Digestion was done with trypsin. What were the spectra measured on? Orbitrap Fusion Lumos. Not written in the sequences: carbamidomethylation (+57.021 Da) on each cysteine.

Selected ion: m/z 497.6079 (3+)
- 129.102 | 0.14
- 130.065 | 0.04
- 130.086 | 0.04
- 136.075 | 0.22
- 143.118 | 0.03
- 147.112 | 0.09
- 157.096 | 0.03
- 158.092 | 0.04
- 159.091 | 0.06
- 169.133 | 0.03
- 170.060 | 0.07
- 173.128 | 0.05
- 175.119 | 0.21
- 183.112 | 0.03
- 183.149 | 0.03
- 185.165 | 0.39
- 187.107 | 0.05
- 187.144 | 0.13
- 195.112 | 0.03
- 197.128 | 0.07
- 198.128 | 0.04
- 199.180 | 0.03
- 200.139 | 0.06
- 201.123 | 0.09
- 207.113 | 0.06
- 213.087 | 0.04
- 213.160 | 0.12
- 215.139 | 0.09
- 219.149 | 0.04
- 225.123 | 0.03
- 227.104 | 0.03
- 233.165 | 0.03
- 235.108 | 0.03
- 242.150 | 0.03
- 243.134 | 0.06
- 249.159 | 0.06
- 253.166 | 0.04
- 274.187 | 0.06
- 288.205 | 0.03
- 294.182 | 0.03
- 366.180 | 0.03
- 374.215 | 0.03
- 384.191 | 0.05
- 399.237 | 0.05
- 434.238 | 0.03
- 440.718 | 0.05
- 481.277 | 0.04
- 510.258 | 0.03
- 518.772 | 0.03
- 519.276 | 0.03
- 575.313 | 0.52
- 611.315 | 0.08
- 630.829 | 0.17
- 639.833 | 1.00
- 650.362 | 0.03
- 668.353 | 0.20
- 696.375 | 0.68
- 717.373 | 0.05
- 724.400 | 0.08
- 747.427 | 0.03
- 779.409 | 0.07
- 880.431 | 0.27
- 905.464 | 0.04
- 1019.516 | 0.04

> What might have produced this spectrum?
VLELRPDFFQAR, 99%

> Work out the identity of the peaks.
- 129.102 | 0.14 none
- 130.065 | 0.04 none
- 130.086 | 0.04 none
- 136.075 | 0.22 none
- 143.118 | 0.03 none
- 147.112 | 0.09 none
- 157.096 | 0.03 none
- 158.092 | 0.04 y1-17
- 159.091 | 0.06 none
- 169.133 | 0.03 none
- 170.060 | 0.07 none
- 173.128 | 0.05 none
- 175.119 | 0.21 y1
- 183.112 | 0.03 none
- 183.149 | 0.03 none
- 185.165 | 0.39 a2
- 187.107 | 0.05 none
- 187.144 | 0.13 none
- 195.112 | 0.03 none
- 197.128 | 0.07 none
- 198.128 | 0.04 none
- 199.180 | 0.03 none
- 200.139 | 0.06 none
- 201.123 | 0.09 none
- 207.113 | 0.06 none
- 213.087 | 0.04 PD internal
- 213.160 | 0.12 b2
- 215.139 | 0.09 LE-28 internal
- 219.149 | 0.04 none
- 225.123 | 0.03 LE-18 internal
- 227.104 | 0.03 none
- 233.165 | 0.03 none
- 235.108 | 0.03 none
- 242.150 | 0.03 none
- 243.134 | 0.06 LE internal
- 249.159 | 0.06 none
- 253.166 | 0.04 none
- 274.187 | 0.06 none
- 288.205 | 0.03 none
- 294.182 | 0.03 none
- 366.180 | 0.03 none
- 374.215 | 0.03 y3
- 384.191 | 0.05 none
- 399.237 | 0.05 ELR internal
- 434.238 | 0.03 none
- 440.718 | 0.05 y7^2+
- 481.277 | 0.04 none
- 510.258 | 0.03 y8-17^2+
- 518.772 | 0.03 y8^2+
- 519.276 | 0.03 y8^2+ isotope
- 575.313 | 0.52 y9^2+
- 611.315 | 0.08 none
- 630.829 | 0.17 y10-18^2+
- 639.833 | 1.00 y10^2+
- 650.362 | 0.03 none
- 668.353 | 0.20 y5
- 696.375 | 0.68 y11^2+
- 717.373 | 0.05 none
- 724.400 | 0.08 none
- 747.427 | 0.03 none
- 779.409 | 0.07 none
- 880.431 | 0.27 y7
- 905.464 | 0.04 none
- 1019.516 | 0.04 y8-17